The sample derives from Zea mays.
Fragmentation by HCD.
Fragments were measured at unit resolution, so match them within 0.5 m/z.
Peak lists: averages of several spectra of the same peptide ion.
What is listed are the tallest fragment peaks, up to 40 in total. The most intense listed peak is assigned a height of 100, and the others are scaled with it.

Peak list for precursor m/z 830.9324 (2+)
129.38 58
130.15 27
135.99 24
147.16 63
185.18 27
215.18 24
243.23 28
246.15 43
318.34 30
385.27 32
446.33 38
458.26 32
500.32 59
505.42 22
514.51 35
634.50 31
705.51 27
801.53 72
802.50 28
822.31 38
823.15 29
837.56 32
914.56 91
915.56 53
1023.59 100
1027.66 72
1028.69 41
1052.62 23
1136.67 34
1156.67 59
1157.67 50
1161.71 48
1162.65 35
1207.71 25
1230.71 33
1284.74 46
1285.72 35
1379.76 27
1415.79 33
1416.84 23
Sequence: RIDDATELIEQMVK (0.99)
Modifications: none | Formula: C70H121N19O25S | Backbone bonds with an ion: 9 of 13 | Residues whose order the peaks leave open: R1-D3, A5-E7
Ions assigned: 914.56 b8, 801.53 b7, 1027.66 b9, 147.16 y1, 1156.67 b10, 500.32 b4, 915.56 b8 M+1, 1157.67 b10 M+1, 1161.71 y10, 1284.74 b11, 246.15 y2, 1028.69 b9 M+1, 822.31 parent-H2O++, 1162.65 y10 M+1, 514.51 b9++, 1285.72 b11 M+1, 1415.79 b12, 385.27 b3, 634.50 y5, 802.50 b7 M+1, 1416.84 b12 M+1, 505.42 y4